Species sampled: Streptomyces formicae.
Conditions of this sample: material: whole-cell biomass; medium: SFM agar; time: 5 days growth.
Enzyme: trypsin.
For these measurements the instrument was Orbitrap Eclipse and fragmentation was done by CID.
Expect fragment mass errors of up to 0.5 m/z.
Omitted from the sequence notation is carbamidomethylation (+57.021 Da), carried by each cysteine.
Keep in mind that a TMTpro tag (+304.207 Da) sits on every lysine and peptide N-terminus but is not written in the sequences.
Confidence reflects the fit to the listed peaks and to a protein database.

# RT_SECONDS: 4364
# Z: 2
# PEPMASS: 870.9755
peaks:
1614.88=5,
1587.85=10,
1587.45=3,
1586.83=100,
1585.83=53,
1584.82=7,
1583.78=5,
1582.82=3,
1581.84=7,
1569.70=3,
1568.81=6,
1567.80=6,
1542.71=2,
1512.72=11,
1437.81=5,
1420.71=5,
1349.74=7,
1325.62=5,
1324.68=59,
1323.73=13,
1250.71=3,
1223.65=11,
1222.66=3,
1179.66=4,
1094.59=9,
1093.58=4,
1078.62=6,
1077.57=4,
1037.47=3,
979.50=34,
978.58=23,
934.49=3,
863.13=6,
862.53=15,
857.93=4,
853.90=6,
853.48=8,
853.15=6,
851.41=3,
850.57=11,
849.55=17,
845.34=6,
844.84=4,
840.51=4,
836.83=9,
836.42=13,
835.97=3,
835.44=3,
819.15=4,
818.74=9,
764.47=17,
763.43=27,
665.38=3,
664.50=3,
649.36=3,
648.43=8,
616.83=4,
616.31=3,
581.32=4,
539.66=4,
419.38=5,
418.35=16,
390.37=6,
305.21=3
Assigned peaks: 664.50 y6; 1093.58 y10; 1222.66 y11 +E; 1323.73 y12 +T; 418.35 b1 +I; 648.43 b3 +TE; 1077.57 b7; 305.21 y2-NH3; 390.37 a1; 836.42 a5; 763.43 b4 or y7; 978.58 y9 or b6; 419.38 b1 iso1; 649.36 b3 iso1
Rank 1: ITEDTNVTAVAFR (fairly high, 90%)
Modified residues: only the fixed ones
Monoisotopic mass: 1739.9379 Da
Share of listed intensity explained: 20%
Cleavages seen: 4 of 12
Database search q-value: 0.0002
Precursor neutral mass: 1739.936 Da
Order not shown by the fragments: D4-V7, T8-R13